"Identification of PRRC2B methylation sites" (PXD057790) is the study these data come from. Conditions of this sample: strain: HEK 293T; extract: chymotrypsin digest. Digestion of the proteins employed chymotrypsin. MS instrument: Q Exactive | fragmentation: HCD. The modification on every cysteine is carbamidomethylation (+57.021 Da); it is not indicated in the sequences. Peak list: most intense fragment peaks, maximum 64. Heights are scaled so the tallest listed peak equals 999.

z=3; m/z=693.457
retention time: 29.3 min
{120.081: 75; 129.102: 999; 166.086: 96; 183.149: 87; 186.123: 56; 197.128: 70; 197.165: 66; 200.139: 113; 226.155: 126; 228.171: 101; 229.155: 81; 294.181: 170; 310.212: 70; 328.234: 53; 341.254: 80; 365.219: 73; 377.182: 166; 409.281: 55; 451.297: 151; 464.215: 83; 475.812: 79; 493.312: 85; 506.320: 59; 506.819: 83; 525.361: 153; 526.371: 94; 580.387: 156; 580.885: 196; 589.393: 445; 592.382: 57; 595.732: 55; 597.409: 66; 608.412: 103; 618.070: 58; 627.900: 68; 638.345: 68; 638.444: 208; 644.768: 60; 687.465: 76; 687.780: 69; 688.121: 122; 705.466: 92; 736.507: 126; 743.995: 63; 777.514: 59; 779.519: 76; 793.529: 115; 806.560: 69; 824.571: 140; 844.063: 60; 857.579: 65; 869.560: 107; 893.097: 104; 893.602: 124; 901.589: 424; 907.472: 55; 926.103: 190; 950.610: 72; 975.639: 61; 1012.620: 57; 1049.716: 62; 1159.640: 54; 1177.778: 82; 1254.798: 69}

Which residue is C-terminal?
F, phenylalanine.

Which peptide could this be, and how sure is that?
KVLGKGKLPKQPVIVKAKF (0.99)

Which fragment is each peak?
589.393: b11++ | 901.589: y8 | 580.885: b11-NH3++ | 926.103: y17++ | 294.181: y2 | 580.387: b11-H2O++ | 525.361: b10++ | 451.297: y8++ | 824.571: b8 | 226.155: internal PK | 893.602: b17++ isotope | 688.121: precursor-NH3+++ isotope | 793.529: b15++ | 200.139: internal KA | 869.560: y16++ | 893.097: b17++ | 608.412: internal PVIVKA | 228.171: b2 | 166.086: y1 | 526.371: b5 | 705.466: y6 | 493.312: y4 | 1177.778: b11 | 341.254: b3 | 120.081: Imm-F | 365.219: y3 | 197.128: internal PV | 310.212: internal PVI | 687.780: precursor-NH3+++ | 1254.798: y11 | 806.560: b8-H2O | 627.900: y11++ | 857.579: b16++ | 743.995: b14++ | 1049.716: b10 | 975.639: y18++ | 592.382: y5 | 1012.620: y9-NH3 | 186.123: internal GK | 409.281: internal PVIV | 328.234: internal KAK

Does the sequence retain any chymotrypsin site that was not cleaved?
After L3; 1 in total.

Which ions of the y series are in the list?
y1, y2, y3, y4, y5, y6, y8, y11, y16, y17 and y18.

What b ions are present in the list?
b2, b3, b5, b8, b10, b11, b14, b15, b16 and b17.

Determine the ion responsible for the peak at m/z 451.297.
m/z 451.297 is assigned as y8++, that is, the last 8 residues (PVIVKAKF), charge 2+.